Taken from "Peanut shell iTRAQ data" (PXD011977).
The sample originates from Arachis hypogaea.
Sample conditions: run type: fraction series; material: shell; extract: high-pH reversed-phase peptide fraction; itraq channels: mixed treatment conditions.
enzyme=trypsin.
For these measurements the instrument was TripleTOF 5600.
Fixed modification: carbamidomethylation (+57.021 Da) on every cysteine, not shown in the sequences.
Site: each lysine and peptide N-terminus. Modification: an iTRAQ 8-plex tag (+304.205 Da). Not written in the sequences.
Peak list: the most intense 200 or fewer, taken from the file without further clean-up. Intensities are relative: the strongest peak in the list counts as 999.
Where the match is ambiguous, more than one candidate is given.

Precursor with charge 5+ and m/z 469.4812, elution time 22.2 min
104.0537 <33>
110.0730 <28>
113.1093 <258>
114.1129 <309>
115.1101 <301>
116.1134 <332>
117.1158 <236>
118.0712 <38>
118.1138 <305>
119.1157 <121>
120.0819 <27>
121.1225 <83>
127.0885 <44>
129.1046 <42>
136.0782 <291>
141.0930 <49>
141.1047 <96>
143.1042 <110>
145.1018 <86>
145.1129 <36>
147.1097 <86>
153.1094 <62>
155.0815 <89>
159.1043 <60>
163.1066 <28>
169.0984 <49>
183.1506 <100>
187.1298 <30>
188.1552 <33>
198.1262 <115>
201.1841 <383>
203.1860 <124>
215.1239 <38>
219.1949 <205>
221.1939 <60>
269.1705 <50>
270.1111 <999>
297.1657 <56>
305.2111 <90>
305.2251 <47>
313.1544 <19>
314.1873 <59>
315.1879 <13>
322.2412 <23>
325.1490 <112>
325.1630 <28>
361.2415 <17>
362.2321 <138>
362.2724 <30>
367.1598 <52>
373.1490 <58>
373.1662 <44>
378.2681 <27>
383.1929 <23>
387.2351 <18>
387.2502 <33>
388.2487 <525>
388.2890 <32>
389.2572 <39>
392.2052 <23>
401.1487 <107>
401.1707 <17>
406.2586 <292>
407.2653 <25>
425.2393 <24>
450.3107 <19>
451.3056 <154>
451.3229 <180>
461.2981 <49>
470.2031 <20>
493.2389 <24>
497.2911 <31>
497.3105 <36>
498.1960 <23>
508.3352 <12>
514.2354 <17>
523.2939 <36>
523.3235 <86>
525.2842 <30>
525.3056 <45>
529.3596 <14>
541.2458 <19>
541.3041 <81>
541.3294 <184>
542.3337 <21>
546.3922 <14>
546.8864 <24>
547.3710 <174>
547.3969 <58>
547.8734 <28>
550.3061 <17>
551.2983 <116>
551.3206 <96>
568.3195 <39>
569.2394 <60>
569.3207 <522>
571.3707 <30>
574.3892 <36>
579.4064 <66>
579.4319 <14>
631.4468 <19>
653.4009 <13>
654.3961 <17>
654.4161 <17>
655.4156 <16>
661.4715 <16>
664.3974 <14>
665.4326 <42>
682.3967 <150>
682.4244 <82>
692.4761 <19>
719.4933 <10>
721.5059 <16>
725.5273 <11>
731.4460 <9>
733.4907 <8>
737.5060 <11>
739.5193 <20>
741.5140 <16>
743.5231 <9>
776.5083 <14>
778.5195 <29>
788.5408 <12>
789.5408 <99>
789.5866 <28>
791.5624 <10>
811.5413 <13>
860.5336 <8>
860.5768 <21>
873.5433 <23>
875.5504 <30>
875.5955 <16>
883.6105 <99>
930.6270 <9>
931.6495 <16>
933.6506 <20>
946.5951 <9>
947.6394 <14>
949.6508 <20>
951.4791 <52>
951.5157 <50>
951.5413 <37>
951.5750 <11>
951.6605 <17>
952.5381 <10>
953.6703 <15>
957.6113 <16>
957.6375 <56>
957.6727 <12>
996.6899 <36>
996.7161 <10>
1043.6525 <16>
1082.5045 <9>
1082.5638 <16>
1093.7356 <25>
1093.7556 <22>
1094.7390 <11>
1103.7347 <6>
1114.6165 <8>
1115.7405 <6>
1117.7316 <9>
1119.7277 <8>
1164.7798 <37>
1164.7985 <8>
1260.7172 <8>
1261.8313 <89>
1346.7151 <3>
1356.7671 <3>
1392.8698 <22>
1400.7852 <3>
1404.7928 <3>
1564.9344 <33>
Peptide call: TYLPGDMPAPLKK
Probability: 0.99
Alternative assignments: n/a
Elemental formula: C87[13C]21H179N24[15N]3O27S | Monoisotopic mass: 2342.3800 Da | Error: -4.4 ppm | Explained intensity: 40% | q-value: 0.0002 | Measured neutral mass: 2342.370 Da | Order not fixed by the main ion series: G5-D6
Assignments: M immonium at 104.0537; reporter ion at 113.1093; reporter ion at 114.1129; reporter ion at 115.1101; reporter ion at 116.1134; reporter ion at 117.1158; reporter ion at 118.1138; reporter ion at 119.1157; reporter ion at 121.1225; Y immonium at 136.0782; whole tag at 305.2111; a1 at 378.2681; b1 at 406.2586; b1 M+1 at 407.2653; y1 at 451.3229; internal-PGDMP at 498.1960; a2 at 541.3294; a2 M+1 at 542.3337; y4^2+ at 547.3710; y4^2+ M+1 at 547.8734; b2-H2O at 551.3206; b2 at 569.3207; y5-NH3^2+ at 574.3892; a3 at 654.4161; b3-H2O at 664.3974; b3 at 682.3967; y2 at 883.6105; b6 at 951.5157; y3 at 996.6899; y4 at 1093.7556; y5 at 1164.7798; y6 at 1261.8313; y7 at 1392.8698; y9 at 1564.9344